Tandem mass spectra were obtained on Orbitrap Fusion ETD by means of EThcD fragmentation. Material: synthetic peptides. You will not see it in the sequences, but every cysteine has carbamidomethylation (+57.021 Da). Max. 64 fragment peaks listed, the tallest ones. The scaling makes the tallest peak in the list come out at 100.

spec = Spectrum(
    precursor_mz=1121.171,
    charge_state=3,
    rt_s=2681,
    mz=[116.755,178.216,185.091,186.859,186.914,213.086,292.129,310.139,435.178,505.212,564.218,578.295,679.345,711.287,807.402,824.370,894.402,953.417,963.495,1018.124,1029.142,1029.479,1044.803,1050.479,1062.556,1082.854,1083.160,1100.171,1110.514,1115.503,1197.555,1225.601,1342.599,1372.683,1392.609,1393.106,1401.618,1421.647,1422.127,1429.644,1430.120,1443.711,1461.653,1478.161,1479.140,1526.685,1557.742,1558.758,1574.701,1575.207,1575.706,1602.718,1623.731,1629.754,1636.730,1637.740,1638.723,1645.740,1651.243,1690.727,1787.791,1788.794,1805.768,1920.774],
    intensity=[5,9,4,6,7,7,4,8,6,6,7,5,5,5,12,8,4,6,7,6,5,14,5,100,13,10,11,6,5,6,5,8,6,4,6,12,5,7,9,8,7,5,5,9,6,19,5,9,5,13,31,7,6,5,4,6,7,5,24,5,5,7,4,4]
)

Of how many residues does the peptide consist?
29 residues in total.

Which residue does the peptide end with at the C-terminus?
That is arginine (R).

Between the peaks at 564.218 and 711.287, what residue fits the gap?
The gap equals 147.069 and corresponds to phenylalanine (F), which has a residue mass of 147.068.

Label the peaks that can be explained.
a2+ at 185.091, b2+ at 213.086, b3-H2O+ at 292.129, b3+ at 310.139, z3+ at 435.178, z4+ at 564.218, c6+ at 578.295, c7+ at 679.345, z5+ at 711.287, c8+ at 807.402, z6+ at 824.370, z7+ at 953.417, c10+ at 963.495, y26+++ at 1018.124, y27+++ at 1050.479, c11+ at 1062.556, prec-NH3+++ at 1115.503, z9+H+ at 1197.555, c12+ at 1225.601, z22++ at 1342.599, c13+ at 1372.683, y23-NH3++ at 1392.609, z23++ at 1393.106, z24++ at 1421.647, y24++ at 1429.644, c14+ at 1443.711, y25++ at 1478.161, y26++ at 1526.685, c15-H+ at 1557.742, c15+ at 1558.758, z12+ at 1574.701, y27++ at 1575.207, z12+H+ at 1575.706, c28++ at 1602.718, y28++ at 1623.731, b16-H2O+ at 1638.723, z13+H+ at 1690.727, c17-H+ at 1787.791, c17+ at 1788.794, z14+H+ at 1805.768

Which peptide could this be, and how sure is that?
DPPPPGTQGVVYFADDDNTYSRELFEEM[Oxidation]R
Certainty: confident, 99%